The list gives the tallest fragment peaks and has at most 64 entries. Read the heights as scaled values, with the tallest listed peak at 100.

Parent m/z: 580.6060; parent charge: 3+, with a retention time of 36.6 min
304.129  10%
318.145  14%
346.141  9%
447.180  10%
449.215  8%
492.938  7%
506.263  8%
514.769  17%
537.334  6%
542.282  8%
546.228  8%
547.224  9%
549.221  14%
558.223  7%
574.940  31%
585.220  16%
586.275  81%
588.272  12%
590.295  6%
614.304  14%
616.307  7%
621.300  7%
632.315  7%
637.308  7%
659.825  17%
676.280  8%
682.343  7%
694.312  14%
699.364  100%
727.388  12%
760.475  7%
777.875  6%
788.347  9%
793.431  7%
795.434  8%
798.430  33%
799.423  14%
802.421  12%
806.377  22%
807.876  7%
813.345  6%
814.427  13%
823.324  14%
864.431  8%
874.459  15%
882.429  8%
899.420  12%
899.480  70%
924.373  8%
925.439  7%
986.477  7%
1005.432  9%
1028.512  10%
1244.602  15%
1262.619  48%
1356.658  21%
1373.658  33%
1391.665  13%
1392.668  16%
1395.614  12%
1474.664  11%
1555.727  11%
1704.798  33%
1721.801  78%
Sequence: QGYESFETVLHNGMK
Chance of being right: 99%
Precursor mass error: -1.3 ppm
Matched intensity: 54%
Backbone bonds with an ion: 10 of 14
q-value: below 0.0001
Protein's organism: Flavobacterium johnsoniae
Precursor neutral mass: 1738.796 Da
Labelled peaks:
y_6	699.364
y_5	586.275
y_8	899.480
y_11	1262.619
y_7	798.430
y_12-18	1373.658
precursor-17^3	574.940
y_14^2	806.377
y_9^2	514.769
y_12 iso1	1392.668
y_11-18	1244.602
b_12-18^2	694.312
y_3-17	318.145
b_7-18	823.324
y_12	1391.665
y_9	1028.512
b_5-18	547.224
b_14-18^2	788.347
b_8-18	924.373
y_4	449.215
b_11-18^2	637.308
y_6-17	682.343
y_13^2	777.875

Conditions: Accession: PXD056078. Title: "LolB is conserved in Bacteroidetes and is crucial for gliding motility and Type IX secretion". The sample analysed here came from Flavobacterium johnsoniae. Protease used: trypsin. The data come from timsTOF Pro.